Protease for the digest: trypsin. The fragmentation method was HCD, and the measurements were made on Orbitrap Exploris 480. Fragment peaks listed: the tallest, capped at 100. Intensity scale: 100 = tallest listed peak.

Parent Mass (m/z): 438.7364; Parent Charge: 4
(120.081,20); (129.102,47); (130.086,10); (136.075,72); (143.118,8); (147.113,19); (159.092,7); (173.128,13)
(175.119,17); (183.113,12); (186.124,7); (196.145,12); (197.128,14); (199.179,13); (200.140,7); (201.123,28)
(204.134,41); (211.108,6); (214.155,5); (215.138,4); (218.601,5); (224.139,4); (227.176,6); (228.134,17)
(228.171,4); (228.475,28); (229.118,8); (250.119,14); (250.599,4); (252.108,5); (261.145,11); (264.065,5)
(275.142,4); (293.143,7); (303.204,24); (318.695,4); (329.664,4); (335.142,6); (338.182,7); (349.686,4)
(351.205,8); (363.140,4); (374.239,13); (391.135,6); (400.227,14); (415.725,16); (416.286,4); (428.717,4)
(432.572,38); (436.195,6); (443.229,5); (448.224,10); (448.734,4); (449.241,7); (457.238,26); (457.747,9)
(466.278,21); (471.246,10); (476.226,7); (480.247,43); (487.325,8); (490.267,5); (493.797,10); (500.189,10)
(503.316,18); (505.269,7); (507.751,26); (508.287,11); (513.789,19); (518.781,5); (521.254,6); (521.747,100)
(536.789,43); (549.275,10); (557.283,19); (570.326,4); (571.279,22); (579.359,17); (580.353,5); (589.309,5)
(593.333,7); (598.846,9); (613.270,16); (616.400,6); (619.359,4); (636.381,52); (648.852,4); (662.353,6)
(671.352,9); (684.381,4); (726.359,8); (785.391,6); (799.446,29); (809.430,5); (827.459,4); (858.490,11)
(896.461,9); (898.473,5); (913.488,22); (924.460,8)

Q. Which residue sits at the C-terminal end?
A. K (lysine).

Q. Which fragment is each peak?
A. {"147.113": "y1 +K", "466.278": "y3 +YR", "579.359": "y4 +L", "636.381": "y5 +G", "318.695": "y5^2", "799.446": "y6 +Y", "400.227": "y6^2", "913.488": "y7 +N", "513.789": "y8^2 +L", "570.326": "y9^2 +L", "500.189": "b4", "250.599": "b4^2", "613.270": "b5 +L", "726.359": "b6 +L", "129.102": "y1-H2O", "130.086": "y1-NH3", "619.359": "y5-NH3", "896.461": "y7-NH3", "448.734": "y7-NH3^2", "505.269": "y8-NH3^2", "436.195": "b4-CH4SO", "549.275": "b5-CH4SO", "136.075": "imm Y"}

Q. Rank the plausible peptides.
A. {"M(+15.99)THNLLLNYGLYRK": "99%"}

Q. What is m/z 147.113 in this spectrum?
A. At m/z 147.113 the ion is y1, which denotes the last residue (K), charge 1+.